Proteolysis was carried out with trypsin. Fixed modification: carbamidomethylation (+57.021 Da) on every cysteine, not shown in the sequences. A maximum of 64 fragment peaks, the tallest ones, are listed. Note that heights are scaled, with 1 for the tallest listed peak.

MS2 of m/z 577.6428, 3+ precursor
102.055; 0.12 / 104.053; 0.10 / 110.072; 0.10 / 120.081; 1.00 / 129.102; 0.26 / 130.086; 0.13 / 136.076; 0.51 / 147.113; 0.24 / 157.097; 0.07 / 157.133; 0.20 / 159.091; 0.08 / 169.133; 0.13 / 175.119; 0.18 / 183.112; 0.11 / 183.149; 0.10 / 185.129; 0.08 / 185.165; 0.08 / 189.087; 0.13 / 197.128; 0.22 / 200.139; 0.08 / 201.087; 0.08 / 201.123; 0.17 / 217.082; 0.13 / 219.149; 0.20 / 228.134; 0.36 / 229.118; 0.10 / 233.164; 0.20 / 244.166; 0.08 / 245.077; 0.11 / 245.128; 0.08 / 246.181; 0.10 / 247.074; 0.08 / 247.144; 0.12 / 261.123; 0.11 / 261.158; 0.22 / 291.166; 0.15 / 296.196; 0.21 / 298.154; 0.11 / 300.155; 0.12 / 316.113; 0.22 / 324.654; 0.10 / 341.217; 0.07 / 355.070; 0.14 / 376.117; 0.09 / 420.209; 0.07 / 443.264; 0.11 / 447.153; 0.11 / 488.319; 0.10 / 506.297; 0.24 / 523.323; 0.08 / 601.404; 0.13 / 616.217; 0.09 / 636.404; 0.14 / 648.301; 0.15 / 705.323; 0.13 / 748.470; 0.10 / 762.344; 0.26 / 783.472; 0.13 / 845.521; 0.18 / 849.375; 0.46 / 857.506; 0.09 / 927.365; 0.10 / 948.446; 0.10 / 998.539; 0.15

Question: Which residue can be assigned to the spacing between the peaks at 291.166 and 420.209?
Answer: Observed difference: 129.043. Matching residue: glutamate (E). Residue mass: 129.043.

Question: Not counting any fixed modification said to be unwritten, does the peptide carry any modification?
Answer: No, there is none to report.

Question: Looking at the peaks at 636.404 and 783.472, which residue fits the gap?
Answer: It works out to 147.068, which fits phenylalanine (F) (residue mass 147.068).

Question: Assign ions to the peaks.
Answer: 102.055: immonium E | 104.053: immonium M | 120.081: immonium F | 129.102: y1-H2O | 130.086: y1-NH3 | 147.113: y1 | 200.139: a2 | 228.134: b2 | 291.166: y3 | 296.196: int(PVV) | 324.654: y6++ | 341.217: b3 | 420.209: y4 | 443.264: int(PVVF) | 636.404: b6 | 648.301: y6 | 705.323: y7 | 762.344: y8 | 783.472: b7 | 849.375: y9 | 948.446: y10

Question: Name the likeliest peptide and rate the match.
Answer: LNIPVVFVSGGPMESGK 99%

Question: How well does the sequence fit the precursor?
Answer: Error -0.4 ppm vs. calculated m/z 577.6430.

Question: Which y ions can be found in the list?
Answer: y1, y3, y4, y6, y7, y8, y9 and y10.

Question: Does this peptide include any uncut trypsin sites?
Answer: None were missed.